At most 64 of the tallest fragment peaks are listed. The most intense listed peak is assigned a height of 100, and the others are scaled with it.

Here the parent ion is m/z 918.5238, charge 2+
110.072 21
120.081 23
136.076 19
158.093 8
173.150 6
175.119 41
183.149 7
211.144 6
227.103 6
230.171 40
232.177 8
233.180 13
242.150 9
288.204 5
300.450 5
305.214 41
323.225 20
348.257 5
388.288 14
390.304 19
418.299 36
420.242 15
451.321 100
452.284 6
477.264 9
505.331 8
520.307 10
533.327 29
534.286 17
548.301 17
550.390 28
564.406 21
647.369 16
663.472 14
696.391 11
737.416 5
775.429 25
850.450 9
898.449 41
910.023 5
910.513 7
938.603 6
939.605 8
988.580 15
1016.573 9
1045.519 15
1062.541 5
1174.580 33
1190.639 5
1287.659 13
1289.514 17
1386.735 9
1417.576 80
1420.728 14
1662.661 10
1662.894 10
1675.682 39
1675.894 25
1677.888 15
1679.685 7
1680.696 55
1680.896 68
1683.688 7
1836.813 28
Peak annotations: 451.321 y1 +K(tmtpro), 550.390 y2 +V, 663.472 y3 +I, 938.603 y5 +FQ, 418.299 b1 +(tmtpro)-L, 533.327 b2 +D, 696.391 b3 +Y, 898.449 b5 +SD, 1045.519 b6 +F, 390.304 a1, 505.331 a2, 120.081 Imm-F, 136.076 Imm-Y, 305.214 intact tag
Candidate sequences: {"(tmtpro)-LDYSDFQIVK(tmtpro)": "high, 99%"}
PTMs: a TMTpro tag on the N-terminus and a TMTpro tag on K10
Calculated monoisotopic mass: 1835.0326 Da
Precursor error: +0.2 ppm
Intensity explained: 32%
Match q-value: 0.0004
From protein: Acylphosphatase-1 (ACYP1, P07311)
Taxon: Homo sapiens
Order not fixed by the main ion series: S4-D5

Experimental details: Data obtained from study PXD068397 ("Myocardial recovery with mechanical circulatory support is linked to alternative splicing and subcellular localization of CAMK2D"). Sample from Homo sapiens. Protease used: trypsin. The experiment used Q Exactive HF-X as its mass spectrometer. The peak lists were processed by MaxQuant, which moves fragments of known charge to their 1+ m/z.